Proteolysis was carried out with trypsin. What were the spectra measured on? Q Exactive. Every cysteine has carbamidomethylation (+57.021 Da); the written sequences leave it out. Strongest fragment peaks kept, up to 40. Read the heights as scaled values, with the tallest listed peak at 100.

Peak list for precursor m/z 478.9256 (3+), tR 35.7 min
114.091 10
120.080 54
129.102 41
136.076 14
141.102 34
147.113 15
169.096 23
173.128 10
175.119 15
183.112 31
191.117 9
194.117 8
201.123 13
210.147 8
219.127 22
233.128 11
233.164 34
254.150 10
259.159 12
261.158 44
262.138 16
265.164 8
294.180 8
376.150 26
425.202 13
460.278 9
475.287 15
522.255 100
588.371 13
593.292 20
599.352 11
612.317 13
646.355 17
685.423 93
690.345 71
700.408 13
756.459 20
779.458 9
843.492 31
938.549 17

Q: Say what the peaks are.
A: 120.08 -> Imm-F, 129.10 -> y1-H2O, 136.08 -> Imm-Y, 147.11 -> y1, 254.15 -> internal GVP, 262.14 -> y2, 376.15 -> internal PYD, 425.20 -> y3, 522.26 -> y4, 593.29 -> y5, 646.36 -> b6, 690.35 -> y6

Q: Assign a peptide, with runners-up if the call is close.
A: LKAFEGVPAPYDK (confidence 99%)
Probably mixed in: LSAPLGGLTK [z=2] - 201.12 -> b2, 475.29 -> y5, 588.37 -> y6, 685.42 -> y7, 756.46 -> y8, 843.49 -> y9